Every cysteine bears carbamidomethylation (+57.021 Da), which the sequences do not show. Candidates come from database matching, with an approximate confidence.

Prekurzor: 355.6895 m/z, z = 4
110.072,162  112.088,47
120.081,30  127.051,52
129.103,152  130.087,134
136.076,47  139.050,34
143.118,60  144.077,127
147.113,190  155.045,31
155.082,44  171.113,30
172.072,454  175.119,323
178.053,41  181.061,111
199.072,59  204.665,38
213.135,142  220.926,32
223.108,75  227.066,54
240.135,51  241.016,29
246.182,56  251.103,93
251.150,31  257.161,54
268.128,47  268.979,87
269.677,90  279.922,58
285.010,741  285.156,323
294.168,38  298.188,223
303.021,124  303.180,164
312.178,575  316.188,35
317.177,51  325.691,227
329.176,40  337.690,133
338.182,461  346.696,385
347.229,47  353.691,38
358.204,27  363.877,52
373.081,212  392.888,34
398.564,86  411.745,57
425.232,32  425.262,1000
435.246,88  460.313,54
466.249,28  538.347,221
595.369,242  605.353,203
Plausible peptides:
1. LNGQQAALASQYR | 0.90
Molecular formula: C60H98N20O20
Matched intensity: 15%
Source protein: Protein PRRC2C (PRRC2C, Q9Y520)
Position in protein: 230-242
Precursor neutral mass: 1418.729 Da
Order taken from the database: L1-G3, Q4-S10
Peak assignments: 112.09 immonium R-17; 136.08 immonium Y; 175.12 y1; 257.16 a3; 268.13 b3-17; 285.16 b3; 338.18 y2; 466.25 y3

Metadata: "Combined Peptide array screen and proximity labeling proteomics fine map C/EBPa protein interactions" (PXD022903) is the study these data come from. The sample was prepared from Homo sapiens. Sample conditions: strain: NB4; material: cells; extract: neutravidin pulldown of biotinylated proteins; method: BioID, label-free DDA, Q Exactive HF-X. Proteins were digested with trypsin. The method of fragmentation was HCD.